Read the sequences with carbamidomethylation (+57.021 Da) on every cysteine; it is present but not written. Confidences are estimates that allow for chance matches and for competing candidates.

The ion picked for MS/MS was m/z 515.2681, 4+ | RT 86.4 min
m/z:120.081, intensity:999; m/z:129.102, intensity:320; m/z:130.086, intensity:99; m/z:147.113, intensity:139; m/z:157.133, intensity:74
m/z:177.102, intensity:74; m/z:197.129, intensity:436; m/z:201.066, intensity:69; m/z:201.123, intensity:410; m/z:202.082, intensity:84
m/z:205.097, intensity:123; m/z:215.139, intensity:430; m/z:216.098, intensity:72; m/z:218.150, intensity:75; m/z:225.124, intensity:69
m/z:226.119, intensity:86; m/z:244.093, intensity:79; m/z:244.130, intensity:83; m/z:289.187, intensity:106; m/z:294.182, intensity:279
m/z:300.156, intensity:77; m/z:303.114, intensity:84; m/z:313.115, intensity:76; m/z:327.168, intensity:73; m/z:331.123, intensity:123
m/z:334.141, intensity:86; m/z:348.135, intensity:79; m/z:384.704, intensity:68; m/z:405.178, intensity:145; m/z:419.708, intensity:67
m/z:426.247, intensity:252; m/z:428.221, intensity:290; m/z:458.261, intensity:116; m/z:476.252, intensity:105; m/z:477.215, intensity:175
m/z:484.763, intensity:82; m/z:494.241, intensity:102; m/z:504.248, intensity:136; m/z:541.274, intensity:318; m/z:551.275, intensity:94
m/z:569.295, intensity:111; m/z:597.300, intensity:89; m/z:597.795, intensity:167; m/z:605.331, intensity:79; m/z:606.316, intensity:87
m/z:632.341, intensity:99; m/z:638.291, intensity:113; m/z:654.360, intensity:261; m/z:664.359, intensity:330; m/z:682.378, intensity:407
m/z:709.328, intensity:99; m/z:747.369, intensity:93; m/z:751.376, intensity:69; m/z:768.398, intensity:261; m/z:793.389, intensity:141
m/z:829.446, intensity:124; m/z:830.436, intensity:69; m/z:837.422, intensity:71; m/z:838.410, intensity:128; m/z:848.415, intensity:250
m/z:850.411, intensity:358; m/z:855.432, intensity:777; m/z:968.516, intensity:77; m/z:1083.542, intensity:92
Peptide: ELTDKLFQDISNLDHAAK (high)
PTMs: none | Calculated monoisotopic mass: 2057.0429 Da | Error: +0.2 ppm | Intensity explained: 65% | Source protein: 16 kDa subunit of oxygen evolving system of photosystem II (psbQ, Q7Y1T5) | Location: 191-208 | Measured neutral mass: 2057.043 Da | Residues the ladder does not order: E1-Q8
Peak assignments: y1 +K (147.113); y2 +A (218.150); y3 +A (289.187); y4 +H (426.247); y5 +D (541.274); y6 +L (654.360); y7 +N (768.398); y7^2 (384.704); y8 +S (855.432); y8^2 (428.221); y9 +I (968.516); y9^2 (484.763); y10 +D (1083.542); y1-H2O (129.102); y1-NH3 (130.086); y2-NH3 (201.123); y7-NH3 (751.376); y8-H2O (837.422); y8-NH3 (838.410); y8-NH3^2 (419.708); y9-NH3^2 (476.252); y11-H2O^2 (597.300); y11-NH3^2 (597.795); b2-H2O (225.124); b5-H2O (569.295); b6-H2O (682.378); b7-H2O (829.446); b7-NH3 (830.436); a2 (215.139); SN internal (202.082); QD-CO internal (216.098); QD internal (244.093); DK internal (244.130); LTDK internal (458.261); LFQD internal (504.248); immonium F (120.081)

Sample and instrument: Derived from Lathyrus oleraceus. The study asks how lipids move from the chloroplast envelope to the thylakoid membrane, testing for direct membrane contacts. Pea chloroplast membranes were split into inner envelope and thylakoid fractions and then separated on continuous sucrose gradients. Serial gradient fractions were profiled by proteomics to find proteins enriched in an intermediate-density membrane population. The sample: material: chloroplast membrane fraction; extract: sucrose gradient membrane fraction, in-gel tryptic digest. Digestion enzyme: trypsin. Data acquired on Orbitrap Eclipse.